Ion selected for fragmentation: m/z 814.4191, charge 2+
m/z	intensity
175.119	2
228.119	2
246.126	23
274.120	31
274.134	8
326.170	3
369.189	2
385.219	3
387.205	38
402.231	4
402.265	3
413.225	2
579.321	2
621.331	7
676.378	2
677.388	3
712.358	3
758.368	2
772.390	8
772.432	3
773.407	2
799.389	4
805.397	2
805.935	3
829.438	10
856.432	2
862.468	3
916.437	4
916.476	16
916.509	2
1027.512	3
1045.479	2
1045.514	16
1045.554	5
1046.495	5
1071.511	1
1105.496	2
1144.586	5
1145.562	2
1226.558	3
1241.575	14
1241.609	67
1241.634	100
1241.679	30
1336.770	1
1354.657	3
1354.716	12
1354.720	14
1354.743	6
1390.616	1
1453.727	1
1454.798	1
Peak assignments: y12 = 1241.634; b3 = 387.205; b2 = 274.120; a2 = 246.126; y9 = 916.476; y10 = 1045.514; y13 = 1354.716; y8 = 829.438; y12^2+ = 621.331; y11 = 1144.586; b7 = 799.389; y10-H2O = 1027.512; y4-NH3 = 385.219; int PVE = 326.170; b6 = 712.358; b8 = 856.432; y1 = 175.119; b3-H2O = 369.189; b14 = 1453.727
Top hit: C[+57.0215]LLPVESGPC[+57.0215]LGGIR [99%]
Calculated mass: 1626.8222 Da | Precursor error: +0.9 ppm | Source protein: Kunitz-CH (D915_000805, A0A2H1CUM9) | Taxon: Fasciola hepatica | Observed mass: 1626.824 Da | Order taken from the database: C1-L2, P9-I14

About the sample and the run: Derived from Fasciola hepatica. The sample: material: extracellular vesicles from excretory-secretory products; time: adult stage, 5 h culture; extract: gravity flow dialysis isolation. Digestion of the proteins employed trypsin.